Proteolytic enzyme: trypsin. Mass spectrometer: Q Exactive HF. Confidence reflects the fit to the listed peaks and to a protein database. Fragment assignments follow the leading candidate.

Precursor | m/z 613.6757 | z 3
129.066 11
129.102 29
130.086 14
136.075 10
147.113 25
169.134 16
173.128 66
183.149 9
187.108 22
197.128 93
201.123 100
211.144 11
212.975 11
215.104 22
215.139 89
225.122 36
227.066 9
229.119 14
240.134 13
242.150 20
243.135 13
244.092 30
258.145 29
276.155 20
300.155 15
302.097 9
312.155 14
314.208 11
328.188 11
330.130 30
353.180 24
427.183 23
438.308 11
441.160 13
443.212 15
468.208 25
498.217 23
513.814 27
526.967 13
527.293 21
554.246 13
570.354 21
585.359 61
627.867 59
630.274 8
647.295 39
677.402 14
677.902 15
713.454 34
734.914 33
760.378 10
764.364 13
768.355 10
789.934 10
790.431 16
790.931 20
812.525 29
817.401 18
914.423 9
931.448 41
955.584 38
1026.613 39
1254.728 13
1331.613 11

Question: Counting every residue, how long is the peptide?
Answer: It has 16 residues.

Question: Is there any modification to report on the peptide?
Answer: Yes. Present: methylation on E9.

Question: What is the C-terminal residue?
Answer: The residue is lysine (K).

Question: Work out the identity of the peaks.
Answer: y1 (147.113); y2 (276.155); y5 (585.359); y6 (713.454); y7 (812.525); y8 (955.584); y9 (1026.613); y9^2+ (513.814); y10^2+ (570.354); y11 (1254.728); y11^2+ (627.867); y12^2+ (677.402); y13^2+ (734.914); b2 (243.135); y1-18 (129.102); y1-17 (130.086); y2-18 (258.145); y14-18^2+ (789.934); y14-17^2+ (790.431); b2-18 (225.122); b3-18 (353.180); b4-18 (468.208); a2 (215.139); internal-PL-28 (183.149); internal-DV-28 (187.108); internal-DL-28 (201.123); internal-PL (211.144); internal-DV (215.104); internal-DL (229.119); internal-LQ (242.150); internal-QD (244.092); internal-DLA (300.155); internal-VDL (328.188); internal-DVD (330.130); internal-VKPL (438.308); internal-DVDL (443.212); y12^2+ isotope (677.902); y14-17^2+ isotope (790.931)

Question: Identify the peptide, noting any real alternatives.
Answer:
1) ELQDVDLAE(me)VKPLVEK (90%)

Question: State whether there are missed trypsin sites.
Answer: Missed sites: 0.